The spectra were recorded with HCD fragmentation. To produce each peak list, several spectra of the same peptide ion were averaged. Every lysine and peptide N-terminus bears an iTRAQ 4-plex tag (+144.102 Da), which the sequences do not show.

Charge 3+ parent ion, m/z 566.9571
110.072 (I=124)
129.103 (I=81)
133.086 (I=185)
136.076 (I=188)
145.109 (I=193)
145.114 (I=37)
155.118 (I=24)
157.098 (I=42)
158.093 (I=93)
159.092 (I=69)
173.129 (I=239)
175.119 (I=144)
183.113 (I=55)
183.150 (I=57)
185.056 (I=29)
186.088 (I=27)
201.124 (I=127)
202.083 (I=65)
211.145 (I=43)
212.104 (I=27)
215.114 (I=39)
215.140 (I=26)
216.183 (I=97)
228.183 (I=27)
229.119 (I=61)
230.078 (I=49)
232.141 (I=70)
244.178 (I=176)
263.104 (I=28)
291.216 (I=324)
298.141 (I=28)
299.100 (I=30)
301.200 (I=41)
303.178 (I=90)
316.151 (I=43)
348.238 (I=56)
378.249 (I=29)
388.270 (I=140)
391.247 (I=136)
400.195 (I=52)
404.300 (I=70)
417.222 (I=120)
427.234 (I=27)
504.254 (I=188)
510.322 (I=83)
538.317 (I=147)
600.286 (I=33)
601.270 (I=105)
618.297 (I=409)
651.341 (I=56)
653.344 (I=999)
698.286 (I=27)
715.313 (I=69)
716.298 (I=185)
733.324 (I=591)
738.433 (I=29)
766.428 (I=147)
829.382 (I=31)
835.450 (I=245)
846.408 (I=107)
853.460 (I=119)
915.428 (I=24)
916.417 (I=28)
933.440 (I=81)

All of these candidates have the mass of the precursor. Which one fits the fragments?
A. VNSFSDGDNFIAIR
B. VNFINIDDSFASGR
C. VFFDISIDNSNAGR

C, that is, VFFDISIDNSNAGR.

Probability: 99%
Interpreted peaks: 145.11 -> tag ion, 158.09 -> y1-NH3, 173.13 -> internal IS-CO, 175.12 -> y1, 183.11 -> internal IS-H2O, 186.09 -> internal NA, 201.12 -> internal IS, 202.08 -> internal NS, 215.11 -> y2-NH3, 216.18 -> a1, 229.12 -> internal DI, 230.08 -> internal DN, 232.14 -> y2, 244.18 -> b1, 263.10 -> internal FD, 298.14 -> internal DIS-H2O, 303.18 -> y3, 316.15 -> internal DIS, 391.25 -> b2, 400.20 -> y4-NH3, 417.22 -> y4, 504.25 -> y5, 510.32 -> a3, 538.32 -> b3, 600.29 -> y6-H2O, 601.27 -> y6-NH3, 618.30 -> y6, 653.34 -> b4, 715.31 -> y7-H2O, 716.30 -> y7-NH3, 733.32 -> y7, 738.43 -> a5, 766.43 -> b5, 829.38 -> y8-NH3, 835.45 -> b6-H2O, 846.41 -> y8, 853.46 -> b6, 915.43 -> y9-H2O, 916.42 -> y9-NH3, 933.44 -> y9